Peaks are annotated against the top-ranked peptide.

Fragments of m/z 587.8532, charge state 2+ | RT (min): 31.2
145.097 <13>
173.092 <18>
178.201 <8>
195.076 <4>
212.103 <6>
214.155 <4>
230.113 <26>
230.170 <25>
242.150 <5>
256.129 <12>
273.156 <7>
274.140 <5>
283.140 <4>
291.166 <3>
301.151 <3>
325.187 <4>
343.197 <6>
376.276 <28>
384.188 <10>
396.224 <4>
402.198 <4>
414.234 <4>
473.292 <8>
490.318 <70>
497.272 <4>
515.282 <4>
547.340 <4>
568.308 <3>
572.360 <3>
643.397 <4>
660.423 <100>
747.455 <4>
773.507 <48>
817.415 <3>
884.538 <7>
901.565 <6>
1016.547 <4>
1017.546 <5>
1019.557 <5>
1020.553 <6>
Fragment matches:
376.276: y1
490.318: y2
660.423: y4
773.507: y5
901.565: y6
173.092: b2
274.140: b3
402.198: b4
515.282: b5
473.292: y2-NH3
572.360: y3-NH3
643.397: y4-NH3
884.538: y6-NH3
256.129: b3-H2O
384.188: b4-H2O
497.272: b5-H2O
568.308: b6-H2O
145.097: a2
212.103: TQ-H2O internal
214.155: QL-CO internal
230.113: TQ internal
242.150: QL internal
283.140: ATQ-H2O internal
301.151: ATQ internal
325.187: TQL-H2O internal
343.197: TQL internal
414.234: ATQL internal
230.170: cleaved tag
Ranked matches:
  TATQLAVNK(tmt), near certain
Modifications: a TMT 6/10/11-plex tag on K9
Formula: C48[13C]4H92N13[15N]O16
Error: -0.2 ppm
From protein: T-complex protein 1 subunit eta (Cct7, P80313)
Location: 127-135
Taxon: Mus musculus

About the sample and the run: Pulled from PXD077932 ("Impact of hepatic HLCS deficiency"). The sample was taken from Mus musculus. Conditions of this sample: run type: fraction series; material: liver; genotype: Hlcs floxed; time: 24 h fasted; tmt mix: eGFP-injected control and iCre-injected Hlcs liver knockout; fraction: 19. Protease used: trypsin. Instrument: Orbitrap Fusion Lumos, HCD.